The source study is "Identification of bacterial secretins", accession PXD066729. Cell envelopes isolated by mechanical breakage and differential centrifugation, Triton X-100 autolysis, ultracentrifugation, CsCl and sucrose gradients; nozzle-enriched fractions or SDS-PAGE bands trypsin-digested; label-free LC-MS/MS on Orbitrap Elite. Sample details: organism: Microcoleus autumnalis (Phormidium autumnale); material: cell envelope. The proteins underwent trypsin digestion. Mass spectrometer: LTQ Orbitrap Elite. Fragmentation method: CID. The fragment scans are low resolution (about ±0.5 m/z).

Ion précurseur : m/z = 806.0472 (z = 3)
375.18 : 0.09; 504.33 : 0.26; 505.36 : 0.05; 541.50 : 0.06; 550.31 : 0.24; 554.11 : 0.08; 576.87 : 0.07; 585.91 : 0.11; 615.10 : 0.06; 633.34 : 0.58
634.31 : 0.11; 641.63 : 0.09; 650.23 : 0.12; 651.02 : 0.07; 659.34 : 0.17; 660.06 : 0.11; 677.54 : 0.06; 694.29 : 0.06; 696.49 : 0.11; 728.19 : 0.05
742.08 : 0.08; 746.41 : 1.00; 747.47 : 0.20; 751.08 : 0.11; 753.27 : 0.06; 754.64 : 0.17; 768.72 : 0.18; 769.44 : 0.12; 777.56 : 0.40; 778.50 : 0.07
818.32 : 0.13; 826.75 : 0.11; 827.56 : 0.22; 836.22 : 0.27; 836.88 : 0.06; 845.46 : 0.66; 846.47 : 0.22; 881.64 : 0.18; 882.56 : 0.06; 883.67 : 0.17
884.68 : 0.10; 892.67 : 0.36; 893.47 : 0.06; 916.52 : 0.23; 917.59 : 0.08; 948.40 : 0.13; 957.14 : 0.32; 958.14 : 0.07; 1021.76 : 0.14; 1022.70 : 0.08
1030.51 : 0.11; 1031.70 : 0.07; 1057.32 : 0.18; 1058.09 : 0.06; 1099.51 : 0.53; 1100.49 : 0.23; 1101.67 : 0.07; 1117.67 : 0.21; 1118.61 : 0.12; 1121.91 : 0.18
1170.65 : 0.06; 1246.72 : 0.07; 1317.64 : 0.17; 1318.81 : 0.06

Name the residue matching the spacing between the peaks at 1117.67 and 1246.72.
Spacing 129.05 -> glutamate (E), residue mass 129.04.

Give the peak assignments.
375.18 = y3, 504.33 = y4, 633.34 = y5, 746.41 = y6, 845.46 = y7, 916.52 = y8, 1030.51 = y9, 1117.67 = y10, 1246.72 = y11, 1317.64 = y12, 659.34 = y12²⁺, 768.72 = y13²⁺, 696.49 = b7, 753.27 = b8, 1099.51 = b10, 550.31 = b10²⁺, 1170.65 = b11, 585.91 = b11²⁺, 751.08 = b14²⁺, 836.22 = b16²⁺, 892.67 = b17²⁺, 957.14 = b18²⁺, 1021.76 = b19²⁺, 1121.91 = b21²⁺, 576.87 = b11-H2O²⁺, 777.56 = b15-H2O²⁺, 883.67 = b17-H2O²⁺, 650.23 = b12²⁺ or y12-H2O²⁺, 1057.32 = y19²⁺ or b20²⁺, 505.36 = y4 isotope, 634.31 = y5 isotope, 747.47 = y6 isotope, 846.47 = y7 isotope, 917.59 = y8 isotope, 1031.70 = y9 isotope, 1100.49 = b10 isotope, 1118.61 = y10 isotope, 1318.81 = y12 isotope

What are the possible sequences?
- GM(+15.99)VLHAAGQW(+31.99)AESNAVLEEAER - 0.90

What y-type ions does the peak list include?
y3, y4, y5, y6, y7, y8, y9, y10, y11, y12 and y13.